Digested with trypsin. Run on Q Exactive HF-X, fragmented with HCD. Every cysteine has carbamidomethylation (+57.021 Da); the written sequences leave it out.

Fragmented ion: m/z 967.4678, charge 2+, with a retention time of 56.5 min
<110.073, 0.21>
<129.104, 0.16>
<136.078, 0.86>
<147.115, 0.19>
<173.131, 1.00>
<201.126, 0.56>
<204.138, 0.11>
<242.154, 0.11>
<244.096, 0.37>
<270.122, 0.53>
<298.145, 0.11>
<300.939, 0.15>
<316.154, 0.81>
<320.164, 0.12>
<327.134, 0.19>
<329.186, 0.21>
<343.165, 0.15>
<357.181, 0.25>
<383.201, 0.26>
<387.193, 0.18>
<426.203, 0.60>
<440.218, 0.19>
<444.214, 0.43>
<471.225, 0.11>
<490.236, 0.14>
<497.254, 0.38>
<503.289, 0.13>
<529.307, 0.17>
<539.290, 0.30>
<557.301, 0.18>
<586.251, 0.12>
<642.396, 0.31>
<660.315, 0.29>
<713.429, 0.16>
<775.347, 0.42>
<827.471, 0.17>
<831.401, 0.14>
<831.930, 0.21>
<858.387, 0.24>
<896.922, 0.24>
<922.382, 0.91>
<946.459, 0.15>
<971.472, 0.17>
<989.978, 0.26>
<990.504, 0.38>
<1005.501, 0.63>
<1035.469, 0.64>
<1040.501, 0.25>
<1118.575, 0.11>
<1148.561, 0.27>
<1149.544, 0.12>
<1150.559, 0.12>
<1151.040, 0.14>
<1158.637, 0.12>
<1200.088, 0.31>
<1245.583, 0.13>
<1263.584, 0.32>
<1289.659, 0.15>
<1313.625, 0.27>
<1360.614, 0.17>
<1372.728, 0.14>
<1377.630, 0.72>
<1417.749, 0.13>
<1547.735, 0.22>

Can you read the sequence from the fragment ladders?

The precursor ion (m/z 967.4678, charge 2+) has a neutral mass of 1932.921 Da.

In the y series, reading runs from the C-terminus and begins at water plus a proton (19.018):
y2 270.122: +251.104 = perhaps H + N (order unknown)
y4 497.254: +227.132 = perhaps A + R, or L/I + N, or Q + V (order unknown)
y5 660.315: +163.061 = Y
y6 775.347: +115.032 = D
y7 922.382: +147.035 = M(+15.99)
y8 1035.469: +113.087 = L/I
y9 1148.561: +113.092 = L/I
y10 1263.584: +115.023 = D
y11 1377.630: +114.046 = N
y13 1547.735: +170.105 = perhaps A + V, or G + L/I (order unknown)
From the last y ion to the intact peptide (MH+): 386.19 = a gap of unknown composition

b-ion series, N-terminus onward, starting at 1.007 (a proton):
b2 201.126: +200.119 = perhaps L/I + S, or T + V (order unknown)
b3 316.154: +115.028 = D
b4 387.193: +71.039 = A
b5 444.214: +57.021 = G
b6 557.301: +113.087 = L/I

The steps fix [200.119 Da]DAGLNDLLM(+15.99)DY[227.132 Da][251.104 Da], where a mass stands for residues that they leave open. L stands for leucine or isoleucine, which have the same mass.

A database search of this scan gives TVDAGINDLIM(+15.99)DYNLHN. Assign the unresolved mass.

- TV: calculated 200.116, observed 200.119
- NL: calculated 227.127, observed 227.132
- HN: calculated 251.102, observed 251.104
Peptide mass: 1932.889 Da (calculated).

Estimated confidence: 99%
Peak labels:
270.122	y2
497.254	y4
660.315	y5
775.347	y6
922.382	y7
1035.469	y8
1148.561	y9
1263.584	y10
1377.630	y11
1547.735	y13
201.126	b2
316.154	b3
387.193	b4
444.214	b5
557.301	b6
858.387	y7-CH4SO
971.472	y8-CH4SO
1245.583	y10-H2O
1313.625	y11-CH4SO
298.145	b3-H2O
426.203	b5-H2O
539.290	b6-H2O
173.131	a2
529.307	a6
242.154	internal AGI
244.096	internal DAG
343.165	internal IND
357.181	internal DAGI
110.073	H immonium
136.078	Y immonium